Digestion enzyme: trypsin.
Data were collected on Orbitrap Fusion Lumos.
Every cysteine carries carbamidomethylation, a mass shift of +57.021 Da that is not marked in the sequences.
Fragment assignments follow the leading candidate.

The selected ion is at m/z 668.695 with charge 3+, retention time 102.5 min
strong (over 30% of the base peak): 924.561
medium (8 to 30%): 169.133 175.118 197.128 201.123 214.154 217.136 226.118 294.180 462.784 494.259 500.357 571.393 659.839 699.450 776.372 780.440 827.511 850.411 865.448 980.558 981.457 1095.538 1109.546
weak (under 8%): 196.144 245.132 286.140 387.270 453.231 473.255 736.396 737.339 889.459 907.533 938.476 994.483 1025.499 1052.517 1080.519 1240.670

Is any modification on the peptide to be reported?
No, none to report.

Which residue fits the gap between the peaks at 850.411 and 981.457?
The observed gap, 131.046, agrees with the residue mass of methionine (M), 131.040.

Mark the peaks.
y1 175.12, y3 387.27, y4 500.36, y5 571.39, y6 699.45, y7 827.51, y8 924.56, y8++ 462.78, b2 245.13, b7 850.41, b8 981.46, b9 1080.52, y8-NH3 907.53, a2 217.14, int(VP-CO) 169.13, int(VP) 197.13, int(PQ) 226.12, int(KNMV) 473.26

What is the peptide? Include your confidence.
  IMESFKNMVPQQALVIR (prob. 99%)

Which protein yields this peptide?
Sodium/potassium-transporting ATPase subunit alpha-1 (ATP1A1, P05023), residues 157 to 173; the same sequence is also encoded elsewhere (other genes: 2).

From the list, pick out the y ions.
y1, y3, y4, y5, y6, y7 and y8.

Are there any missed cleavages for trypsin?
1; cleavage was missed after K6.

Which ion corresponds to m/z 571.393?
The signal at m/z 571.393 corresponds to y5, namely the last 5 residues (ALVIR), charge 1+.